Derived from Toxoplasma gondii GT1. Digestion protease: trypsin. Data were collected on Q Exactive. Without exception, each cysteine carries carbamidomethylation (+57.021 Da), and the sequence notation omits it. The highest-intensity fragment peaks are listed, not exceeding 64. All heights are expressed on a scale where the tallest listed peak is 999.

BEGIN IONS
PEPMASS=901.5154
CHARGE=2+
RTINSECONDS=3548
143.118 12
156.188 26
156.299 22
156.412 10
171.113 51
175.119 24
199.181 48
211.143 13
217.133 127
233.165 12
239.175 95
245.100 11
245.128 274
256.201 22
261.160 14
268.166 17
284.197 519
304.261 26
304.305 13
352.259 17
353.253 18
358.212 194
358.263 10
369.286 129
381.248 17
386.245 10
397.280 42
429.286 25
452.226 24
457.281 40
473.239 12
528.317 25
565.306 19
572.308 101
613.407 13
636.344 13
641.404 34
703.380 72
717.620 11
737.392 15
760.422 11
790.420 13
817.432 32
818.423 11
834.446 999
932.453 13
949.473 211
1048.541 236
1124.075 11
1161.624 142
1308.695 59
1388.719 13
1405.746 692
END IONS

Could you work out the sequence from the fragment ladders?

The precursor at m/z 901.5154, charge 2+, has a neutral mass of 1801.016 Da.

y-ion ladder, read starting at the C-terminus, from H2O plus a proton (19.018):
y1 175.119: +156.101 = R
y3 452.226: +277.107 = a mass that would fit N + Y
y4 565.306: +113.080 = L/I
y5 636.344: +71.038 = A
y6 737.392: +101.048 = T
y7 834.446: +97.054 = P
y8 949.473: +115.027 = D
y9 1048.541: +99.068 = V
y10 1161.624: +113.083 = L/I
y11 1308.695: +147.071 = F
y12 1405.746: +97.051 = P
MH+ exceeds the last y ion by 396.28, corresponding to a gap of unknown composition

Starting from a proton (1.007), the b series reads from the N-terminus:
b2 171.113: +170.106 = a mass that would fit A + V, or G + L/I
b3 284.197: +113.084 = L/I
b4 397.280: +113.083 = L/I
b6 641.404: +244.124 = a mass that would fit F + P, or L/I + M

Together the steps give [170.106 Da]LLPFLVDPTAL[277.107 Da]R, with each open stretch written as its mass. Leu and Ile weigh the same, so both are written L.

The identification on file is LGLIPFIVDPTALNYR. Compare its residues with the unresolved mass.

LG accounts for the 170.106 gap (calc. 170.106).
NY accounts for the 277.107 gap (calc. 277.106).
Whole peptide: calculated 1801.014 Da, measured 1801.016.

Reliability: firm, 99%
Fragment assignments: 175.119 is y1 | 452.226 is y3 | 565.306 is y4 | 636.344 is y5 | 737.392 is y6 | 834.446 is y7 | 949.473 is y8 | 1048.541 is y9 | 1161.624 is y10 | 1308.695 is y11 | 1405.746 is y12 | 703.380 is y12++ | 171.113 is b2 | 284.197 is b3 | 397.280 is b4 | 641.404 is b6 | 932.453 is y8-NH3 | 572.308 is y10-H2O++ | 1388.719 is y12-NH3 | 143.118 is a2 | 256.201 is a3 | 369.286 is a4 | 613.407 is a6 | 211.143 is internal IP | 217.133 is internal PF-CO | 233.165 is internal FI-CO | 245.128 is internal PF | 261.160 is internal FI | 358.212 is internal IPF | 381.248 is internal GLIP | 457.281 is internal PFIV